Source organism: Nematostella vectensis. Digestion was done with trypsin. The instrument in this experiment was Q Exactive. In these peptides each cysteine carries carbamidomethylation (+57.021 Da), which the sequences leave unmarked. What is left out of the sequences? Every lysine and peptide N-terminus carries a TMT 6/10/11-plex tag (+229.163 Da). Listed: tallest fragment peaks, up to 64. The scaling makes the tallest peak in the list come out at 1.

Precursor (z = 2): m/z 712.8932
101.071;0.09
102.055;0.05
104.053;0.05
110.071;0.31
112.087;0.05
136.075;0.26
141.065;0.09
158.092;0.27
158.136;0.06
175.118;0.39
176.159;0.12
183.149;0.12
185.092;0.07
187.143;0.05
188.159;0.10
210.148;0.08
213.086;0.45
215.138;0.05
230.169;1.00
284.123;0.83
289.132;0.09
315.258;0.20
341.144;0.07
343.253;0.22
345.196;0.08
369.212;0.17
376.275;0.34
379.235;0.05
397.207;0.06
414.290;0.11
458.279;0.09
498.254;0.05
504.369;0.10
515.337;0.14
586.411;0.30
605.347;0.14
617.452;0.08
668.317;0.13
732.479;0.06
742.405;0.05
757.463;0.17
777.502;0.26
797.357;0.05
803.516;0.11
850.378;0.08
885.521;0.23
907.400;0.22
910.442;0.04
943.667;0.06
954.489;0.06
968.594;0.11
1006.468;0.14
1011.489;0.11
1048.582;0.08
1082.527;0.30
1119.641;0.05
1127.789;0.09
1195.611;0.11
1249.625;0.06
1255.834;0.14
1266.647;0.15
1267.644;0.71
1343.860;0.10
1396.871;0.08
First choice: IATIEQYAMR
Chance of being right: 99%
Mods: only the fixed ones
Monoisotopic mass: 1423.7696 Da
Mass error: +1.6 ppm
Intensity explained: 38%
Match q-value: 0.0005
From protein: T-complex protein 1 subunit epsilon (NEMVEDRAFT_v1g151104, A7T9B6)
Position in protein: 419-428
Stretches of unproven order: A8-M9
Assigned peaks:
230.169	cleaved tag
175.118	y(1)
1082.527	y(9)
158.092	y(1)-NH3
136.075	imm Y
885.521	b(6)
343.253	b(1)
315.258	a(1)
757.463	b(5)
515.337	b(3)
668.317	y(5)
414.290	b(2)
1011.489	y(8)
101.071	imm Q
289.132	y(2)-NH3
1048.582	b(7)
104.053	imm M
102.055	imm E
112.087	imm R-NH3
797.357	y(6)
910.442	y(7)